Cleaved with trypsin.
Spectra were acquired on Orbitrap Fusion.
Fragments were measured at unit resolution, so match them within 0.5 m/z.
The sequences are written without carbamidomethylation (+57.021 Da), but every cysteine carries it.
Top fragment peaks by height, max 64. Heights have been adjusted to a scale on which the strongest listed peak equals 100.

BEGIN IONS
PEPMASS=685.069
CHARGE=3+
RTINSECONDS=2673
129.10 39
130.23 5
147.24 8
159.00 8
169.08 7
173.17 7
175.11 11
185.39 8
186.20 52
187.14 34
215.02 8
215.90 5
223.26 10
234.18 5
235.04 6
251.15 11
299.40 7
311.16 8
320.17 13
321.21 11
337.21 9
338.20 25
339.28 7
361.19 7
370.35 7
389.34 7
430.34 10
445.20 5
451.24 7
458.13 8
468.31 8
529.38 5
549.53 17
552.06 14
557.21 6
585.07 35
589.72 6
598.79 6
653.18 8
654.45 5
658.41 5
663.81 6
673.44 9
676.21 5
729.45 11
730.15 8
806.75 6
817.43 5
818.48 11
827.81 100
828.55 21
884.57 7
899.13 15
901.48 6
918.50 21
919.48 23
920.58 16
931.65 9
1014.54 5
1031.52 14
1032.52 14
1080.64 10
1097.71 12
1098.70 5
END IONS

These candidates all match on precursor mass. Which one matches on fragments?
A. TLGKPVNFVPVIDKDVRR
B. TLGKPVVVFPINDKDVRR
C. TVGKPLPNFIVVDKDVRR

A
Series b and y, matched ions: 13 for A, 9 for B and 6 for C.

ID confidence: firm, 99%
Interpreted peaks: 175.11 [y1] | 430.34 [y3] | 673.44 [y5] | 337.21 [y5²⁺] | 901.48 [y7] | 1097.71 [y9] | 549.53 [y9²⁺] | 729.45 [y12²⁺] | 827.81 [y14²⁺] | 552.06 [y14³⁺] | 215.02 [b2] | 884.57 [y7-NH3] | 1080.64 [y9-NH3] | 818.48 [y14-H2O²⁺] | 1098.70 [y9 13C]